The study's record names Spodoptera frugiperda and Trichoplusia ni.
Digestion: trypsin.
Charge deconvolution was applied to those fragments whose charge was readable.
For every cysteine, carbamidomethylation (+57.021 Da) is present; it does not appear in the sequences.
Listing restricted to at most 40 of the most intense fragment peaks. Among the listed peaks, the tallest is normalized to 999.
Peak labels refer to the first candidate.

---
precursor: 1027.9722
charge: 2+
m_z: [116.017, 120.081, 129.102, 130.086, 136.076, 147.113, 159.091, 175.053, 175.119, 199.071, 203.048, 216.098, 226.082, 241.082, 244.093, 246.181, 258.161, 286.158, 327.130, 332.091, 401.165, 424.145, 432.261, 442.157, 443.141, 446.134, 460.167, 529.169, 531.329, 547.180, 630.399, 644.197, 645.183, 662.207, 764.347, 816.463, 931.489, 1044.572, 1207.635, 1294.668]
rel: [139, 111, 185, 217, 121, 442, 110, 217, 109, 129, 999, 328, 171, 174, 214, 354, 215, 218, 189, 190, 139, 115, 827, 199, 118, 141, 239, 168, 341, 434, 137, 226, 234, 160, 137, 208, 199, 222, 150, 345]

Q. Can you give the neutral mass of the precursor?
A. A neutral mass of 2053.930 Da follows from (m/z − 1.00728) × 2.

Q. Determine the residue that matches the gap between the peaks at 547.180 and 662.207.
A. A difference of 115.027 is observed; it matches aspartate (D), residue mass 115.027.

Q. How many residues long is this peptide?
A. 17 residues.

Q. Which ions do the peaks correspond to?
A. 147.11 (y1 +K), 246.18 (y2 +V), 432.26 (y3 +W), 531.33 (y4 +V), 630.40 (y5 +V), 816.46 (y7 +GE), 931.49 (y8 +D), 1044.57 (y9 +L), 1207.64 (y10 +Y), 1294.67 (y11 +S), 203.05 (b1 +(+42.01)-C), 332.09 (b2 +E), 446.13 (b3 +N), 547.18 (b4 +T), 662.21 (b5 +D), 129.10 (y1-18), 130.09 (y1-17), 529.17 (b4-18), 644.20 (b5-18), 645.18 (b5-17), 175.05 (a1), 216.10 (NT internal), 226.08 (EN-18 internal), 244.09 (EN internal), 401.17 (DGEV internal), 460.17 (ENTD internal), 136.08 (immonium Y), 159.09 (immonium W)

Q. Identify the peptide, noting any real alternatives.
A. (+42.01)-CENTDVSYLDGEVVWVK (0.99)

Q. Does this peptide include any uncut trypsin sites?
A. No site was missed.